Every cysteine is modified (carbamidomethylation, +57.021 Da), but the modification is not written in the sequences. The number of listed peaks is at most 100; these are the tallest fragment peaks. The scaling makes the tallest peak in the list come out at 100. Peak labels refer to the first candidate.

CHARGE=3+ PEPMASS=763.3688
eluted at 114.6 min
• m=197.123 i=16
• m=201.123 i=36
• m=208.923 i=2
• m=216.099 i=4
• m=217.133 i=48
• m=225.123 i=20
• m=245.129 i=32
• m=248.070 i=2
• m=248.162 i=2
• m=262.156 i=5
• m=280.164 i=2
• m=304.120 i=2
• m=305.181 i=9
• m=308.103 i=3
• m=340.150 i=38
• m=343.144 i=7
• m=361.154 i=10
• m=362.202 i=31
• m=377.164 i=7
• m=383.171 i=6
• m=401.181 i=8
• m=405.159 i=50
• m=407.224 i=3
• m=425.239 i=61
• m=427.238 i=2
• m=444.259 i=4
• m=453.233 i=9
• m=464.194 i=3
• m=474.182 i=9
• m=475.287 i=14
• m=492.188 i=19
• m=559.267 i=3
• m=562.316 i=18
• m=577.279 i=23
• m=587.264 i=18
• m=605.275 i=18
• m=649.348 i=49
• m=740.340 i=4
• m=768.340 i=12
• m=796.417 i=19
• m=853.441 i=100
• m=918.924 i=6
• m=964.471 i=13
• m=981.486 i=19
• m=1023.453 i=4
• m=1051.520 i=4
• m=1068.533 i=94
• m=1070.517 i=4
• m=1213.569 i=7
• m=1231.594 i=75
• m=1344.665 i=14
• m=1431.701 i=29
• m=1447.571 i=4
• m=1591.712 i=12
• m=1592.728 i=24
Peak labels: 248.162 (y(2) +TK), 305.181 (y(3) +G), 362.202 (y(4) +G), 475.287 (y(5) +L), 562.316 (y(6) +S), 649.348 (y(7) +S), 796.417 (y(8) +F), 853.441 (y(9) +G), 981.486 (y(10) +Q), 1068.533 (y(11) +S), 1231.594 (y(12) +Y), 1344.665 (y(13) +L), 1431.701 (y(14) +S), 1591.712 (y(15) +C), 225.123 (b(2) +(pyro)-QL), 340.150 (b(3) +D), 453.233 (b(4) +I), 964.471 (y(10)-NH3), 1213.569 (y(12)-H2O), 425.239 (a(4)), 201.123 (internal-SL), 216.099 (internal-SQ), 217.133 (internal-PF-CO), 245.129 (internal-PF), 248.070 (internal-CS), 308.103 (internal-FC), 343.144 (internal-CSL-H2O), 361.154 (internal-CSL), 405.159 (internal-PFC), 492.188 (internal-PFCS), 605.275 (internal-PFCSL), 768.340 (internal-PFCSLY)
Proposed peptide: (pyro)-QLDIPFCSLYSQGFSSLGGTK
Est. probability: 99%
Modifications: cyclisation to pyroglutamate on the N-terminus
Chemical formula: C103H154N24O33S
Error: +0.6 ppm
Matched intensity: 84%
Bonds covered: 17 of 20
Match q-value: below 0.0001
Neutral mass: 2287.085 Da

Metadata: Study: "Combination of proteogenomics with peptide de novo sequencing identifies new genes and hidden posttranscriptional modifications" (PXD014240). The specimen is from Sordaria macrospora. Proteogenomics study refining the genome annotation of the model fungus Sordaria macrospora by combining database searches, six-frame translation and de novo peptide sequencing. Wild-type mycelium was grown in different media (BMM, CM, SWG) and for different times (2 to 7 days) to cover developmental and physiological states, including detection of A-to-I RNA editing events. Sample conditions: strain: R19027 (wild type); genotype: wild type; genome: PRJNA391581; material: mycelium; time: 7 days; medium: BMM liquid medium; method: trypsin digestion, pH 8. Protein digestion was performed with trypsin.